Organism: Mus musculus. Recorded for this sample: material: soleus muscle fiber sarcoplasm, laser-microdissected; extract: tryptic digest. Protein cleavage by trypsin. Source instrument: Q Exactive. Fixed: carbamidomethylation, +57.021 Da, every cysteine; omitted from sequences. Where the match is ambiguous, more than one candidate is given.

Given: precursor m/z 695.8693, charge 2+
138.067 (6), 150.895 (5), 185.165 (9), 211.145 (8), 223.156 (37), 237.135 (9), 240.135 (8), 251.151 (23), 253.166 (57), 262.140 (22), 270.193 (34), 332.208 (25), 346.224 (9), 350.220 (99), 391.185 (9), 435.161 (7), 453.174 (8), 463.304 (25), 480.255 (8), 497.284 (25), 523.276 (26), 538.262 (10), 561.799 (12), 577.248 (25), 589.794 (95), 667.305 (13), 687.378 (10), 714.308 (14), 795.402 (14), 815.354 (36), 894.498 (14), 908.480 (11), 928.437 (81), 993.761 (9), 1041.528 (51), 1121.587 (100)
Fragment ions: y2 +KD (262.140); y3 +E (391.185); y5 +GE (577.248); y6 +H (714.308); y7 +T (815.354); y8 +I (928.437); y9 +I (1041.528); y10++ +H (589.794); b3 +LVH (350.220); b4 +I (463.304); b3-H2O (332.208); a2 (185.165); int. HI-CO (223.156); int. VH (237.135); int. HI (251.151); int. HGEE (453.174)
Putative peptide: LVHIITHGEEKD
Confidence in the match: 99%
Modifications: none
Elemental formula: C61H99N17O20
Theoretical neutral mass: 1389.7252 Da
Precursor error: -0.8 ppm
Cleavages seen: 8 of 11
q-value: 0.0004
Residues the ladder does not order: L1-V2, G8-E9, K11-D12